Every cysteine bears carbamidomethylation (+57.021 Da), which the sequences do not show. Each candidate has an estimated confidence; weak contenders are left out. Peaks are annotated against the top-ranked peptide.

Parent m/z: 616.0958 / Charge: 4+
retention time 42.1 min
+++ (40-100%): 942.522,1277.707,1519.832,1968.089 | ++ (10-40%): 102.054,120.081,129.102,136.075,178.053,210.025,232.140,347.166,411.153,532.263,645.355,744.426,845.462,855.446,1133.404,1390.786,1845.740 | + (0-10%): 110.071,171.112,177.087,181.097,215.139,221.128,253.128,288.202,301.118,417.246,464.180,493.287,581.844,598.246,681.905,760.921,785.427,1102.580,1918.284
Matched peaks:
288.202	y(2)+ +IR
417.246	y(3)+ +E
645.355	y(5)+ +ID
744.426	y(6)+ +V
845.462	y(7)+ +T
942.522	y(8)+ +P
493.287	b(5)+
581.844	b(11)++
1277.707	b(12)+ +D
1390.786	b(13)+ +L
1519.832	b(14)+ +E
171.112	internal AV
102.054	imm E
110.071	imm H
Likeliest peptide: AGKHVPRAVFVDLEPTVIDEIR (99%)
PTMs: none | Formula: C111H181N31O32 | Theoretical neutral mass: 2460.3489 Da | Precursor error: +2.1 ppm | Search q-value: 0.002 | Protein: Tubulin alpha-4A chain (TUBA4A, P68366) | Position in protein: 58-79 | Organism: Homo sapiens | Order not fixed by the main ion series: A1-V5, P6-V11, I18-D19, I21-R22

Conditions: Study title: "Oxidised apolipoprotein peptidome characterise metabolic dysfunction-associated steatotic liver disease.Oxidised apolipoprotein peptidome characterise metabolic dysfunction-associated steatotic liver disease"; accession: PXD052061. Sample: Homo sapiens. Conditions of this sample: material: serum. The experiment did not involve protease digestion of the sample. Instrument of acquisition: Q Exactive.